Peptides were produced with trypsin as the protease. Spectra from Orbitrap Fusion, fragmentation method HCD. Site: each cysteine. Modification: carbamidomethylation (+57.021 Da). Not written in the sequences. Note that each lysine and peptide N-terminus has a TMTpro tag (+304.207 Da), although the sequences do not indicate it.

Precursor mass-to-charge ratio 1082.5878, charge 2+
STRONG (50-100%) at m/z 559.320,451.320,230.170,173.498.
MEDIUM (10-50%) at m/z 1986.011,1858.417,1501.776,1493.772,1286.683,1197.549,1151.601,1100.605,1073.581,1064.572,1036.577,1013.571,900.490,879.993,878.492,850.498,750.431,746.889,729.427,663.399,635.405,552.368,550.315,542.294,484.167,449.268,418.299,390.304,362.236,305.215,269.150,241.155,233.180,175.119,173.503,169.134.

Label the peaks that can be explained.
559.320 y5, 305.215 tag ion, 878.492 b6, 175.119 y1, 1100.605 y11, 550.315 b3, 663.399 b4, 1501.776 y14, 900.490 y9, 362.236 b1, 449.268 b2, 1073.581 parent-H2O++, 1286.683 y12, 542.294 y5-NH3, 1013.571 y10, 1151.601 b8, 635.405 a4, 750.431 b5, 729.427 y7, 1036.577 a7, 850.498 a6, 1064.572 b7

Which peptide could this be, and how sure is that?
GSTLSQWSLGNGIPVTSR [firm]

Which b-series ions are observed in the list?
b1, b2, b3, b4, b5, b6, b7 and b8.

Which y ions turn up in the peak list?
y1, y5, y7, y9, y10, y11, y12 and y14.